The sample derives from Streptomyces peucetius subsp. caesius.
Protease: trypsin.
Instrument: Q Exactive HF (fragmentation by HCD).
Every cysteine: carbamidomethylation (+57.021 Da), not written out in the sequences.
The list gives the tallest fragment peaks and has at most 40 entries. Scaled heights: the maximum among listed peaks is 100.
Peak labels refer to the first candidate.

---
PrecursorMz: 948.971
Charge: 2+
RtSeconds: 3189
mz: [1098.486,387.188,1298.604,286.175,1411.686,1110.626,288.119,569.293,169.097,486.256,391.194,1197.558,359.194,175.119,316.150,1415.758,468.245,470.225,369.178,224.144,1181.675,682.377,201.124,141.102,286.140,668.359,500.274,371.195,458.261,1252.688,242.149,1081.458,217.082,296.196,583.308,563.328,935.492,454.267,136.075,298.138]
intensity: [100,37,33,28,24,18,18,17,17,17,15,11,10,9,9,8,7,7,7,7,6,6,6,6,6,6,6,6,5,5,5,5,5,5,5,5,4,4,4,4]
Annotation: [(136.075, "Imm-Y"), (141.102, "int(PA-CO)"), (169.097, "int(PA)"), (175.119, "y1"), (201.124, "b2"), (217.082, "int(TD)"), (286.140, "int(DAV)"), (288.119, "int(TDA)"), (298.138, "b3-H2O"), (316.150, "b3"), (359.194, "a4"), (369.178, "b4-H2O"), (387.188, "b4"), (391.194, "y3"), (458.261, "a5"), (468.245, "b5-H2O"), (486.256, "b5"), (682.377, "b7-H2O"), (1081.458, "y9-NH3"), (1098.486, "y9"), (1197.558, "y10"), (1298.604, "y11"), (1411.686, "y12")]
Matches:
1) VTDAVITVPAYFNDSER [0.99]
Mods: none | Chemical formula: C84H129N21O29 | Calculated mass: 1895.9265 Da | Explained intensity: 72% | Cleavages seen: 9 of 16 | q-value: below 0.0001 | Protein: Chaperone protein DnaK (dnaK, A0ABY6IB50) | Residues: 111-127 | Protein's organism: Streptomyces peucetius | Observed mass: 1895.927 Da | Order not shown by the fragments: V1-T2, P9-D14, S15-E16